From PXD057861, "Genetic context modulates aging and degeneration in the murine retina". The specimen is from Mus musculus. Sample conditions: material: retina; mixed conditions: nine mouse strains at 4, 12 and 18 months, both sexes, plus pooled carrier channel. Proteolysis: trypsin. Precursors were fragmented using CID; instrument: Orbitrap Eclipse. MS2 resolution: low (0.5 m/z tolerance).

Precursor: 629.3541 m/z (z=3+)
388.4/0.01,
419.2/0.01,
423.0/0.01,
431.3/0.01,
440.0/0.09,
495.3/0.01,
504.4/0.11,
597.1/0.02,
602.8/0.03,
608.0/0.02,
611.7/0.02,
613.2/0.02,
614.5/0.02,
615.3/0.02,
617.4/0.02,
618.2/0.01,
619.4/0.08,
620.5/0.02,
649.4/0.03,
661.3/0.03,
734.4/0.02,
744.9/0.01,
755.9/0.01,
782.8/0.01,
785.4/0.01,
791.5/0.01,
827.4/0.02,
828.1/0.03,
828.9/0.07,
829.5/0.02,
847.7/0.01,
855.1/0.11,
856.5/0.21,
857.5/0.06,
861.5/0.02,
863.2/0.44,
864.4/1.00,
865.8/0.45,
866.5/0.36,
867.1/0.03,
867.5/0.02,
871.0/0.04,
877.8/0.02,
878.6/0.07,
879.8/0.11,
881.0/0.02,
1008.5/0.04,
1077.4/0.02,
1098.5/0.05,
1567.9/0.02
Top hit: (+304.21)-NTETEESLAK(+304.21)R
Conf.: near certain
Also possible: none close
Mods: a TMTpro tag on the N-terminus and a TMTpro tag on K10
Matched intensity: 20%
Bonds covered: 4 of 10
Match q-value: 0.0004
Organism: Mus musculus
Peaks accounted for:
y5	878.6
y5++	440.0
y6++	504.4
y8++	619.4
b3	649.4
b5	879.8
b6	1008.5
b10++	856.5
y3-NH3	661.3
b5 isotope	881.0